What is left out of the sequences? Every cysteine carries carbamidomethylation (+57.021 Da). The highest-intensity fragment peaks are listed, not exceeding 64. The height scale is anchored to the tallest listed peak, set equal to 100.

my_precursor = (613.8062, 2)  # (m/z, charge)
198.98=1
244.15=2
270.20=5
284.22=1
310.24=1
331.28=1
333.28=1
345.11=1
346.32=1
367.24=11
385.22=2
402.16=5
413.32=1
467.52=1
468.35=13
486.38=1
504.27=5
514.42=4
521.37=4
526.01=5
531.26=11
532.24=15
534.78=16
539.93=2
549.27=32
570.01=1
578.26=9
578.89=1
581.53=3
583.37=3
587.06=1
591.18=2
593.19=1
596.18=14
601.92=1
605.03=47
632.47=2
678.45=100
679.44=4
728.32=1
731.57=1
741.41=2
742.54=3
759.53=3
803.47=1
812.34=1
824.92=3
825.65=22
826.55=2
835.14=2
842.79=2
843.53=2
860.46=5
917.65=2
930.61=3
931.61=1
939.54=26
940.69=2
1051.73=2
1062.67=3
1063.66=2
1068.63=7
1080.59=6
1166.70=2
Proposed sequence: ASENFPITGYK (prob. 99%)
Chemical formula: C56H83N13O18
Calculated monoisotopic mass: 1225.5979 Da
Mass error: -0.0 ppm
From protein: Aspartate ammonia-lyase (ansB, P26899)
Observed mass: 1225.598 Da
Residues whose order the peaks leave open: none
Fragment matches:
198.98=1 (unknown)
244.15=2 (unknown)
270.20=5 (b3-H2O+)
284.22=1 (unknown)
310.24=1 (unknown)
331.28=1 (unknown)
333.28=1 (unknown)
345.11=1 (unknown)
346.32=1 (unknown)
367.24=11 (y3+)
385.22=2 (unknown)
402.16=5 (b4+)
413.32=1 (unknown)
467.52=1 (unknown)
468.35=13 (y4+)
486.38=1 (unknown)
504.27=5 (unknown)
514.42=4 (unknown)
521.37=4 (a5+)
526.01=5 (y9-H2O++)
531.26=11 (b5-H2O+)
532.24=15 (b5-NH3+)
534.78=16 (y9++)
539.93=2 (unknown)
549.27=32 (b5+)
570.01=1 (unknown)
578.26=9 (y10++)
578.89=1 (unknown)
581.53=3 (y5+)
583.37=3 (unknown)
587.06=1 (unknown)
591.18=2 (unknown)
593.19=1 (unknown)
596.18=14 (unknown)
601.92=1 (unknown)
605.03=47 (precursor-H2O++)
632.47=2 (unknown)
678.45=100 (y6+)
679.44=4 (y6+ isotope)
728.32=1 (unknown)
731.57=1 (unknown)
741.41=2 (unknown)
742.54=3 (b7-NH3+)
759.53=3 (b7+)
803.47=1 (unknown)
812.34=1 (unknown)
824.92=3 (unknown)
825.65=22 (y7+)
826.55=2 (y7+ isotope)
835.14=2 (unknown)
842.79=2 (unknown)
843.53=2 (unknown)
860.46=5 (b8+)
917.65=2 (b9+)
930.61=3 (unknown)
931.61=1 (unknown)
939.54=26 (y8+)
940.69=2 (y8+ isotope)
1051.73=2 (unknown)
1062.67=3 (b10-H2O+)
1063.66=2 (unknown)
1068.63=7 (y9+)
1080.59=6 (b10+)
1166.70=2 (unknown)

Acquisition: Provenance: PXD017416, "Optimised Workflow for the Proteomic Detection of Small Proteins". The sample is from Bacillus subtilis subsp. subtilis str. 168. enzyme=trypsin. Tandem mass spectra were obtained by CID. Fragment tolerance: 0.5 m/z.